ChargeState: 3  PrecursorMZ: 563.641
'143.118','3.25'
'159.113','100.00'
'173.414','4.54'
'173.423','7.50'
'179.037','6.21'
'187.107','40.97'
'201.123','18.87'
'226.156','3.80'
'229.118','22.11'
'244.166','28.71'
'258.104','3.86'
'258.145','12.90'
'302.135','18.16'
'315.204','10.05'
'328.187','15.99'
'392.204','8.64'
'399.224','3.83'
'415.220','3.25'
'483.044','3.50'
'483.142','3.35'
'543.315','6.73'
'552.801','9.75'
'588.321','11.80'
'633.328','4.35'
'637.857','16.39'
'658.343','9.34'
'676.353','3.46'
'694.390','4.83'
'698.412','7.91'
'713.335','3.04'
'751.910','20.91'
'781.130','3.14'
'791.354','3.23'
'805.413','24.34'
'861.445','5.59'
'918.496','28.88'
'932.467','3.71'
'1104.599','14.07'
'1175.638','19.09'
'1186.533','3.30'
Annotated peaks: {"159.11": "a2", "187.11": "b2", "918.50": "y8", "244.17": "y2", "805.41": "y7", "229.12": "int(DL)", "751.91": "y13²⁺", "1175.64": "y10", "201.12": "int(DL-CO)", "302.14": "b3", "637.86": "y11²⁺", "328.19": "int(VDL)", "1104.60": "y9", "258.15": "int(AK[Carboxymethyl])", "588.32": "y10²⁺", "315.20": "y3", "552.80": "y9²⁺", "658.34": "y6", "543.32": "y5", "694.39": "y12²⁺", "399.22": "int(DLVA)", "226.16": "y2-H2O", "415.22": "b4"}
Candidates, best first: {"SVDLVAK[Carboxymethyl]LFDEVAPK": "75%"}
Precursor neutral mass: 1687.901 Da

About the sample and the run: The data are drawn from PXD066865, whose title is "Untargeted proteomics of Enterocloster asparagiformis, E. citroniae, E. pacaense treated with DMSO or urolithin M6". Digest: trypsin. Analysis was carried out on Orbitrap Fusion.